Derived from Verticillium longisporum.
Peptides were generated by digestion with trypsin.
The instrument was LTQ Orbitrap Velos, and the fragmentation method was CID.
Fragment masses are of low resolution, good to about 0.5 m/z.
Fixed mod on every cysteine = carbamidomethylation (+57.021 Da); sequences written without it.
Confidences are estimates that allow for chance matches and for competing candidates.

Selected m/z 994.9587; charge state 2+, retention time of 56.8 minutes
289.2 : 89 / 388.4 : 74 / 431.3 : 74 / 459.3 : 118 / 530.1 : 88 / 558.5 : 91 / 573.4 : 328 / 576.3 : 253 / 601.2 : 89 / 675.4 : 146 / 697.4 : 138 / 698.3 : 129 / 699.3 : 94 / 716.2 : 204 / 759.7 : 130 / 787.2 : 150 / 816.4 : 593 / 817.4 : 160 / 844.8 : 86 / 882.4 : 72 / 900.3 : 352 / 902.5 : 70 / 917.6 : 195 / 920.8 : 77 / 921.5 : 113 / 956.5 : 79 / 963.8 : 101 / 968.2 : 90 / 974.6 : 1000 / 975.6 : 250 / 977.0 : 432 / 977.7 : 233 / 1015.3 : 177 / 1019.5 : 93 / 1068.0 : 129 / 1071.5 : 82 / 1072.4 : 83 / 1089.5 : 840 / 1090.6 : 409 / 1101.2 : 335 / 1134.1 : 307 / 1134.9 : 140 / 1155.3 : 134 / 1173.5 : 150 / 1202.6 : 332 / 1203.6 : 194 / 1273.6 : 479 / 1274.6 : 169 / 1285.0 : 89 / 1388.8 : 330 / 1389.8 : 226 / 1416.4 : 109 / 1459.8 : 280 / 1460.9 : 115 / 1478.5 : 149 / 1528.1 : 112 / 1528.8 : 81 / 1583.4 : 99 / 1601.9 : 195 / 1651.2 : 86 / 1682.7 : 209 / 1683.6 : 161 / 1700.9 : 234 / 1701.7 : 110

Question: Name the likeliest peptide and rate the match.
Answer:
1) WEDVADALDGTGWNAVGGR [confident]

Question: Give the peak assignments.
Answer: y3 +GGR = 289.2, y4 +V = 388.4, y5 +A = 459.3, y6 +N = 573.4, y8 +GW = 816.4, y9 +T = 917.6, y10 +G = 974.6, y11 +D = 1089.5, y12 +L = 1202.6, y13 +A = 1273.6, y14 +D = 1388.8, y15 +A = 1459.8, b3 +WED = 431.3, b6 +VAD = 716.2, b8 +AL = 900.3, b11 +DGT = 1173.5, b15 = 1601.9, b16 +V = 1700.9, y10-H2O = 956.5, y11-H2O = 1071.5, b8-H2O = 882.4, y8 isotope = 817.4, y10 isotope = 975.6, y11 isotope = 1090.6, y12 isotope = 1203.6, y13 isotope = 1274.6, y14 isotope = 1389.8, y15 isotope = 1460.9, b16 isotope = 1701.7

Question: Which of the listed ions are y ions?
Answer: y3, y4, y5, y6, y8, y9, y10, y11, y12, y13, y14 and y15.